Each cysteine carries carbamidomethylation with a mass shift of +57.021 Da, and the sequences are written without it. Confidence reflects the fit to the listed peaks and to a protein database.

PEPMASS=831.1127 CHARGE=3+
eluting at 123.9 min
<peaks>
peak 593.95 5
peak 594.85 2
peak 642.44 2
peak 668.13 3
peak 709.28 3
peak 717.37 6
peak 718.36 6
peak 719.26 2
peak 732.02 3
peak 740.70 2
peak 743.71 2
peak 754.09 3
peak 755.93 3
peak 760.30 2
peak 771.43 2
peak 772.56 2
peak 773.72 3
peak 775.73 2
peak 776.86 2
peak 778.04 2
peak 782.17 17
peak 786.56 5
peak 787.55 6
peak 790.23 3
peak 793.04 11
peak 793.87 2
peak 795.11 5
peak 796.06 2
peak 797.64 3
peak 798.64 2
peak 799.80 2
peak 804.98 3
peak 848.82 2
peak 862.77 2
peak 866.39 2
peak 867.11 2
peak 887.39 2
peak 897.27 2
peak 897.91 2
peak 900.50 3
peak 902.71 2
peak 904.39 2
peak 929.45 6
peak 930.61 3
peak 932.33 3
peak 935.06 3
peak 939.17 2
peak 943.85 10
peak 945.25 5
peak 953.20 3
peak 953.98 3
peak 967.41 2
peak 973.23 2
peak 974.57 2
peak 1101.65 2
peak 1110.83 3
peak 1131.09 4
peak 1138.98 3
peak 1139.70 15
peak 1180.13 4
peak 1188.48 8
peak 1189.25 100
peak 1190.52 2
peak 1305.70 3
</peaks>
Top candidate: DPSYKQQILIFTQPLIGNYGVP
Confidence in the match: fairly confident, 90%
Runners-up: n/a
Chemical formula: C117H179N27O33 | Mass error: +0.2 ppm | Matched intensity: 15% | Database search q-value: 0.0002 | Source protein: Carbamoyl phosphate synthase arginine-specific small chain (arg5, O60060) | Residues: 86-107 | Neutral mass: 2490.316 Da | Order taken from the database: D1-I10, F11-Q13, P14-I16, G17-Y19, G20-P22
What each peak is:
- 782.17: b13²⁺
- 929.45: y9
- 930.61: y9+i
- 943.85: b16²⁺
- 1110.83: b19²⁺
- 1188.48: y21²⁺ or b21²⁺
- 1305.70: y12

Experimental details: The sample was sourced from Schizosaccharomyces pombe OY26. Recorded for this sample: strain: oy26; material: whole cell lysate; extract: in-gel digest with AspN. enzyme=Asp-N. Note that the data were acquired on LTQ Orbitrap Elite with CID fragmentation. Fragments were measured at unit resolution, so match them within 0.5 m/z.